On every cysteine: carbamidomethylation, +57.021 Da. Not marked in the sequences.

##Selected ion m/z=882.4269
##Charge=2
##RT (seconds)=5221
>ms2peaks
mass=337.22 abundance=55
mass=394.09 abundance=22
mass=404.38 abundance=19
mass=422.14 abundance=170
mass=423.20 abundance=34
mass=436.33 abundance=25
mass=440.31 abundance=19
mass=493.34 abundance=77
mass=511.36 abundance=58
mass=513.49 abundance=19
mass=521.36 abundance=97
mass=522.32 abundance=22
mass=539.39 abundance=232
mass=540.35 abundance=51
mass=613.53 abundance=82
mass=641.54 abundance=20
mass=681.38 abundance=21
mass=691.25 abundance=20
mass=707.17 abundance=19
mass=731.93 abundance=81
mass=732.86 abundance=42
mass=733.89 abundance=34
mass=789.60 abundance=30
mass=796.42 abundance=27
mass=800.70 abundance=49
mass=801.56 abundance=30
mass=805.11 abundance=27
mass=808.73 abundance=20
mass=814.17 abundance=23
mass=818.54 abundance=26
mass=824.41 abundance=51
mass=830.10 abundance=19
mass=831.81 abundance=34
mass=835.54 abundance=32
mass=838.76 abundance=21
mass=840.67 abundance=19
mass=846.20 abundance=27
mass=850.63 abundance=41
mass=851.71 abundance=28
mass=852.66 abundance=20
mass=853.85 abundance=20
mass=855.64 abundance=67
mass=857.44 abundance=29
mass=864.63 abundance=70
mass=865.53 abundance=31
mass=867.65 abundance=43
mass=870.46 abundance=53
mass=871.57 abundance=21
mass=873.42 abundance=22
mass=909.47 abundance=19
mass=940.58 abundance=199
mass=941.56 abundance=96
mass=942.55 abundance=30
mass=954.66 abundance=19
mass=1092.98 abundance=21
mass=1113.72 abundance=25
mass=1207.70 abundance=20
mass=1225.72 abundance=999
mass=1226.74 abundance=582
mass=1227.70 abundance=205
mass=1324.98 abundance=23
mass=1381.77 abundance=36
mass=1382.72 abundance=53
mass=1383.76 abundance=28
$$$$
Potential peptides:
- EGPVGVP(ox)GDP(ox)GEAGP(ox)VGPK (confidence 0.20)
- EGPVGVP(ox)GDP(ox)GEAGPVGP(ox)K (confidence 0.15)
The fragments leave the site open.
Neutral mass: 1762.839 Da
Ion assignments for the leading candidate:
- 641.54: y7
- 940.58: y10 +P(ox)GE
- 1225.72: y13 +P(ox)GD
- 613.53: y13²⁺
- 1381.77: y15 +GV
- 789.60: y17²⁺ +PV
- 440.31: b5
- 539.39: b6 +V
- 824.41: b9 +P(ox)GD
- 731.93: y16-H2O²⁺
- 521.36: b6-H2O
- 511.36: a6
- 681.38: a8
- 540.35: b6 iso1
- 941.56: y10 iso1
- 1226.74: y13 iso1

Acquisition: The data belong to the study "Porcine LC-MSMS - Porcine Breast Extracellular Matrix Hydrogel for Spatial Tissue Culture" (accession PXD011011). Derived from Sus scrofa domesticus. Sample details: material: decellularized breast fatty tissue extracellular matrix. Peptides were produced with trypsin as the protease. Data were collected on LTQ Orbitrap Elite. MS2 resolution: low (0.5 m/z tolerance).